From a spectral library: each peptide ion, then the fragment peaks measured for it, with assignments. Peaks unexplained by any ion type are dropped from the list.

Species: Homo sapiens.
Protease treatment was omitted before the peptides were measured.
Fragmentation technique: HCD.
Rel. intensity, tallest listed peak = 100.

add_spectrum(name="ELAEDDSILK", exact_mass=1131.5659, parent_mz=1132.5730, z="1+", data=[(129.10, 20, "y_1-H2O"), (147.11, 20, "y_1"), (201.09, 36, "int(AE)"), (201.12, 10, "int(SI)"), (215.14, 19, "a_2"), (243.13, 39, "b_2"), (260.20, 41, "y_2"), (298.14, 9, "int(DSI-H2O)"), (300.08, 11, "int(DDS-H2O)"), (314.17, 17, "b_3"), (316.11, 26, "int(AED)"), (316.15, 13, "int(DSI)"), (318.09, 14, "int(DDS)"), (342.09, 14, "int(EDD-H2O)"), (360.10, 17, "int(EDD)"), (373.28, 21, "y_3"), (431.14, 28, "int(AEDD)"), (443.21, 14, "b_4"), (447.13, 17, "int(EDDS)"), (460.31, 62, "y_4"), (540.23, 18, "b_5-H2O"), (558.24, 17, "b_5"), (575.34, 42, "y_5"), (655.26, 27, "b_6-H2O"), (673.27, 26, "b_6"), (690.36, 29, "y_6"), (742.29, 79, "b_7-H2O"), (760.30, 67, "b_7"), (819.40, 22, "y_7"), (855.36, 19, "b_8-H2O"), (873.38, 17, "b_8"), (890.44, 22, "y_8"), (1003.53, 11, "y_9"), (1114.56, 100, "parent-H2O")])
Assignment confidence: 0.99

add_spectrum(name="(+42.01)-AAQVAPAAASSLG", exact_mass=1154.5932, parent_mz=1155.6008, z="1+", data=[(141.10, 2, "int(AP-CO)"), (169.10, 7, "int(AP)"), (185.09, 11, "b_2"), (200.10, 16, "int(AQ)"), (228.13, 2, "int(QV)"), (240.13, 17, "int(APA)"), (285.16, 2, "a_3"), (299.17, 7, "int(AQV)"), (311.17, 23, "int(APAA)"), (313.15, 71, "b_3"), (370.21, 7, "int(AQVA)"), (384.23, 9, "a_4"), (398.20, 12, "int(PAAAS)"), (412.22, 100, "b_4"), (483.26, 43, "b_5"), (552.32, 3, "a_6"), (580.31, 8, "b_6"), (651.35, 3, "b_7"), (655.35, 3, "y_8-H2O"), (673.35, 12, "y_8"), (744.39, 3, "y_9"), (793.43, 2, "b_9"), (1025.54, 2, "y_12-NH3"), (1042.56, 4, "y_12")])
Assignment confidence: 0.99